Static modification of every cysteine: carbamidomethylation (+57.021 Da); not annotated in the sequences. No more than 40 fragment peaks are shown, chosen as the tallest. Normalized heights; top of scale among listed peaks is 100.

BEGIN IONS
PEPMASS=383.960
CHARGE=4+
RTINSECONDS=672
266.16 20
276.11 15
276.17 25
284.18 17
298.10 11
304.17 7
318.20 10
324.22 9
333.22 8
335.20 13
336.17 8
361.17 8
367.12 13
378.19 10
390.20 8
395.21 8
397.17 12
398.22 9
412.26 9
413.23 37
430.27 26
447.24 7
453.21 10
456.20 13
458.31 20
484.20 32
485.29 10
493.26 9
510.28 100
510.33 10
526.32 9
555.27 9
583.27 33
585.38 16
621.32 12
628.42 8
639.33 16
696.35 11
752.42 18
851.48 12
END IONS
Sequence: VVSCHVVLEPHTR
Match probability: 0.99
Not ruled out: none close
Elemental formula: C66H109N21O19S; Explained intensity: 51%; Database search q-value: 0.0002; Observed mass: 1531.811 Da
Assigned peaks: 276.17 = y2 | 413.23 = y3 | 510.28 = y4 | 639.33 = y5 | 752.42 = y6 | 851.48 = y7 | 583.27 = b5 | 493.26 = y4-NH3 | 621.32 = y5-H2O | 555.27 = a5 | 298.10 = int. CH | 397.17 = int. CHV | 484.20 = int. VSCH

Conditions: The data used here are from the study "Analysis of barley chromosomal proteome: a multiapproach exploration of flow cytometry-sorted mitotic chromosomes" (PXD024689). The sample under study is from Hordeum vulgare. Experimental condition: strain: Morex. The digestion used trypsin. Run on maXis.